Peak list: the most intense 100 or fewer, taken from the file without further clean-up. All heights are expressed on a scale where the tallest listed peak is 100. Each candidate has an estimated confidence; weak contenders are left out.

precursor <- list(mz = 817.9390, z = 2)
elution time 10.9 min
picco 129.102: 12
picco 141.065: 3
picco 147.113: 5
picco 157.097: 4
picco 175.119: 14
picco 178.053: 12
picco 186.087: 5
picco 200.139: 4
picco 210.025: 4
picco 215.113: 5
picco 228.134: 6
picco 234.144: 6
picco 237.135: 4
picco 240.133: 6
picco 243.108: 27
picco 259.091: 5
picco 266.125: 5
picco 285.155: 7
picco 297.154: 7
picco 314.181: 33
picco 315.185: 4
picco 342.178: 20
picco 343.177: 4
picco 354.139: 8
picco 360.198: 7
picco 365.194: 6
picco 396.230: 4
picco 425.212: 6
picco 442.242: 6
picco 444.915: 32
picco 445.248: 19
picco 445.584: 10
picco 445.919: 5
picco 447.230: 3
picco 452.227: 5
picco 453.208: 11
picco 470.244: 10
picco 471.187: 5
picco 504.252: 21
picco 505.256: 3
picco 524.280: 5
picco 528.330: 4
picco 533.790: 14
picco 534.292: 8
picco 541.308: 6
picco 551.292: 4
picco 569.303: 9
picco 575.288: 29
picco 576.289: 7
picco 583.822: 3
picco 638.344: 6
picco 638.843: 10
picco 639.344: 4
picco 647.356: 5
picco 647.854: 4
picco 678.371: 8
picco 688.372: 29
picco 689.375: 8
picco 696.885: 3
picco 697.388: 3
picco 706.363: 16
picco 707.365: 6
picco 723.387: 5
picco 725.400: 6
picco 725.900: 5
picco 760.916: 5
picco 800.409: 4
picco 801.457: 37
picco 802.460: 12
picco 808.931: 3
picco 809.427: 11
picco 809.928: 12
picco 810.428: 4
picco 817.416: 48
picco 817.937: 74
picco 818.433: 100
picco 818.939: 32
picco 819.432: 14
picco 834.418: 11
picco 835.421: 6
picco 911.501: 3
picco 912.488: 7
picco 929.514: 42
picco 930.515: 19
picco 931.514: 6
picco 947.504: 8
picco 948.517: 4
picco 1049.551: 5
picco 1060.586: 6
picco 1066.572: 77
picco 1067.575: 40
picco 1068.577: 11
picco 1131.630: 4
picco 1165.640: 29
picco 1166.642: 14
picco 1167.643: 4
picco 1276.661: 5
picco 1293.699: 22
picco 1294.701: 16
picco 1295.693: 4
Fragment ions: 175.119 [y1] | 360.198 [y4] | 447.230 [y5] | 504.252 [y6] | 575.288 [y7] | 688.372 [y8] | 801.457 [y9] | 929.514 [y10] | 1066.572 [y11] | 533.790 [y11²⁺] | 1165.640 [y12] | 1293.699 [y13] | 647.356 [y13²⁺] | 696.885 [y14²⁺] | 725.400 [y15²⁺] | 760.916 [y16²⁺] | 186.087 [b3] | 243.108 [b4] | 342.178 [b5] | 569.303 [b7] | 706.363 [b8] | 834.418 [b9] | 947.504 [b10] | 1060.586 [b11] | 1131.630 [b12] | 638.344 [b14²⁺] | 911.501 [y10-H2O] | 912.488 [y10-NH3] | 1049.551 [y11-NH3] | 638.843 [y13-NH3²⁺] | 452.227 [b6-H2O] | 453.208 [b6-NH3] | 551.292 [b7-H2O] | 215.113 [a4] | 314.181 [a5] | 541.308 [a7] | 678.371 [a8] | 808.931 [precursor-H2O²⁺] | 809.427 [precursor-NH3²⁺] | 817.937 [precursor²⁺] | 129.102 [int. GV-CO] | 157.097 [int. GV] | 200.139 [int. VQ-CO] | 228.134 [int. VQ] | 237.135 [int. VH] | 266.125 [int. HQ] | 285.155 [int. GVQ] | 365.194 [int. QVH] | 315.185 [a5 M+1] | 505.256 [y6 M+1] | 534.292 [y11²⁺ M+1] | 576.289 [y7 M+1] | 639.344 [y13-NH3²⁺ M+1] | 647.854 [y13²⁺ M+1] | 689.375 [y8 M+1] | 697.388 [y14²⁺ M+1] | 707.365 [b8 M+1] | 725.900 [y15²⁺ M+1] | 802.460 [y9 M+1] | 809.928 [precursor-NH3²⁺ M+1] | 810.428 [precursor-NH3²⁺ M+2] | 818.433 [precursor²⁺ M+1] | 818.939 [precursor²⁺ M+2] | 835.421 [b9 M+1] | 930.515 [y10 M+1] | 931.514 [y10 M+2] | 1067.575 [y11 M+1] | 1068.577 [y11 M+2] | 1166.642 [y12 M+1] | 1167.643 [y12 M+2] | 1294.701 [y13 M+1]
Peptide: GGAGVQVHQLLAGSGGAR
How sure: secure, 99%
Modifications: none; Theoretical neutral mass: 1633.8649 Da; Mass error: -0.9 ppm; Intensity explained: 80%; Cleavages seen: 14 of 17; Protein match: E3 ISG15--protein ligase HERC5 (HERC5, Q9UII4); Position in protein: 69-86; Taxon: Homo sapiens

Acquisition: The sample analysed here came from Homo sapiens. WRNIP1 was immunoprecipitated from human clear cell renal cell carcinoma 786-O cells, treated with the proteasome inhibitor MG132, to identify its binding partners by mass spectrometry. Conditions of this sample: strain: 786-O; material: cell lysate immunoprecipitate; health: clear cell renal cell carcinoma; treatment: MG132; time: 6 h; extract: anti-WRNIP1 immunoprecipitation. The protein sample was treated with trypsin for digestion. Note that the data were acquired on Q Exactive HF with HCD fragmentation.